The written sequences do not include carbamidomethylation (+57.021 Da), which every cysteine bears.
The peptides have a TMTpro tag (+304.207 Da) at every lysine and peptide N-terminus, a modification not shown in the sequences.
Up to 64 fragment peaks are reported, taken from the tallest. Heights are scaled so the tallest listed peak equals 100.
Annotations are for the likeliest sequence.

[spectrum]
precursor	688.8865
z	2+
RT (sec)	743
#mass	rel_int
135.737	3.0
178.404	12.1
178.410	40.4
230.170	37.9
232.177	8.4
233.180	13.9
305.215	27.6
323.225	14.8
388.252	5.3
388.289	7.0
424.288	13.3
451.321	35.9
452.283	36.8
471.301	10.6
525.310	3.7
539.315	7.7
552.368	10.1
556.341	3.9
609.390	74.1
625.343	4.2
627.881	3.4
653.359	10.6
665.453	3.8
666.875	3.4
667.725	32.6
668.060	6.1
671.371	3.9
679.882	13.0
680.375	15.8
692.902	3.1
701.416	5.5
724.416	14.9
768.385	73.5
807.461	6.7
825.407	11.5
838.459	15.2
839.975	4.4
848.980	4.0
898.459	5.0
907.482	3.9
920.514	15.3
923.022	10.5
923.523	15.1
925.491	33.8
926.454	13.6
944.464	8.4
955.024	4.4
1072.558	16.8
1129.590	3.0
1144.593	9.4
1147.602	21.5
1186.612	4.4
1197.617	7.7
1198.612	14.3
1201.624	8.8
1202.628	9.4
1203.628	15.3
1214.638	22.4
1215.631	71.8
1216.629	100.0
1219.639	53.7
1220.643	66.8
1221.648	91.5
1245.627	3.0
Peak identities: 305.215 -> tag ion; 424.288 -> a1; 451.321 -> y1; 452.283 -> b1; 539.315 -> b2; 552.368 -> y2; 609.390 -> y3; 653.359 -> b3; 679.882 -> precursor-H2O^2; 680.375 -> precursor-NH3^2; 724.416 -> y4; 768.385 -> b4; 825.407 -> b5; 838.459 -> y5; 898.459 -> a6; 907.482 -> y6-H2O; 925.491 -> y6; 926.454 -> b6
Call: FSNDGTK
Confidence in the match: 99%
Mods: only the fixed ones | Formula: C48[13C]14H99N11[15N]4O19 | Explained intensity: 34% | Bond coverage: 6 of 6 | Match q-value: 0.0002 | Protein match: WD repeat-containing protein 26 (WDR26, Q9H7D7) | Location: 363-369 | Organism: Homo sapiens | Neutral mass: 1375.758 Da

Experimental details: The sample analysed here came from Homo sapiens. Sample conditions: strain: HCT116; material: cell lysate; extract: soluble fraction after 48-58 °C heat gradient; multiplexed treatments: water control, O-acetyl-ADP-ribose, ADP-ribose, nicotinamide, NAD, AMP (1 mM each). Proteins were subjected to digestion with trypsin. How were the spectra acquired? On Orbitrap Fusion Lumos, using HCD.